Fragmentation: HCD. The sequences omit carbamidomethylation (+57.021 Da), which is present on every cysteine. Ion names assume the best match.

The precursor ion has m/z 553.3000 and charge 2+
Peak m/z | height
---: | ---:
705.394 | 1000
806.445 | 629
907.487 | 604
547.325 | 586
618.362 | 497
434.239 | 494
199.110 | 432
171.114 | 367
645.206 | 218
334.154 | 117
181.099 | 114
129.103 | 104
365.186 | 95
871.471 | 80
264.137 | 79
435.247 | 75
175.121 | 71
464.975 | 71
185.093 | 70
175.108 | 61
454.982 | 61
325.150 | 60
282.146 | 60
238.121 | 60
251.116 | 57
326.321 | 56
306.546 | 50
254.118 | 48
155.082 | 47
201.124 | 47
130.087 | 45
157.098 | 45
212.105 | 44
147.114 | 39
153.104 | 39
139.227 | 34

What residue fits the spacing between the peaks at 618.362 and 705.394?
Observed difference: 87.032. Matching residue: serine (S). Residue mass: 87.032.

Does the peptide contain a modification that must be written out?
No modification to report.

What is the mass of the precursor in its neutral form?
M = (m/z − 1.00728) × 2 = 1104.585 Da.

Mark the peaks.
175.12 -> y1 +R; 434.24 -> y4 +TAS; 547.33 -> y5 +I; 618.36 -> y6 +A; 705.39 -> y7 +S; 806.45 -> y8 +T; 907.49 -> y9 +T; 199.11 -> b2 +TP; 181.10 -> b2-H2O; 282.15 -> b3-H2O; 171.11 -> a2

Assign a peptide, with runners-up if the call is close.
TPTTSAITASR
Est. probability: 99%

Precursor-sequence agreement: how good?
The error is +7.2 ppm, given a calculated m/z of 553.2960.